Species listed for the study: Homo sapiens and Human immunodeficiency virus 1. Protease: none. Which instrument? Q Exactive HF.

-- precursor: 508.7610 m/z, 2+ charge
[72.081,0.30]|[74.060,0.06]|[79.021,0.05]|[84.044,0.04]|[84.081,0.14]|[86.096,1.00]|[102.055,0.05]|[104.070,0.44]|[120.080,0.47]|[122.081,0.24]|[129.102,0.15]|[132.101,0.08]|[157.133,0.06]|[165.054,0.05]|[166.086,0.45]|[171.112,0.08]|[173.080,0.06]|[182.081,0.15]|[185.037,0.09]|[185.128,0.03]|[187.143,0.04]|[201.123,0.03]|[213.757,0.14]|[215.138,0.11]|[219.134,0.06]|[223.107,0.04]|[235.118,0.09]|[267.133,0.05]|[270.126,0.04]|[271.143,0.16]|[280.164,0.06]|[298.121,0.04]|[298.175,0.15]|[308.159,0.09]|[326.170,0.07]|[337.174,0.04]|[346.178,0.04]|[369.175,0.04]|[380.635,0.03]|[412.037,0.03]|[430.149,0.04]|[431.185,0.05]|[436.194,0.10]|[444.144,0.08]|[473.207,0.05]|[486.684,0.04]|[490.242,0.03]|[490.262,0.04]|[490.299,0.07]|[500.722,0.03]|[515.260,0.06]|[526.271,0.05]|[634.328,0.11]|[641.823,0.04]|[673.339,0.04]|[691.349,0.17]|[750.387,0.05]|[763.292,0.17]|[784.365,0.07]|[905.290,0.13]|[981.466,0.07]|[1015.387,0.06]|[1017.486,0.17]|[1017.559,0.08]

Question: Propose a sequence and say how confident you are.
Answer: {"[Gln->pyro-Glu]-QTIGPRNTF": "fairly confident, 95%"}

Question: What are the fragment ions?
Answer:
ion	m/z
y1	166.086
y2	267.133
y5	634.328
y6	691.349
y6(2+)	346.178
b3	326.170
b7	750.387
y6-H2O	673.339
y6-H2O(2+)	337.174
b3-H2O	308.159
a1	84.044
a3	298.175
immonium T	74.060
immonium L/I	86.096
immonium F	120.080

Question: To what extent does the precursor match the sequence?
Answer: The deviation from the calculated m/z of 508.7616 is -1.2 ppm.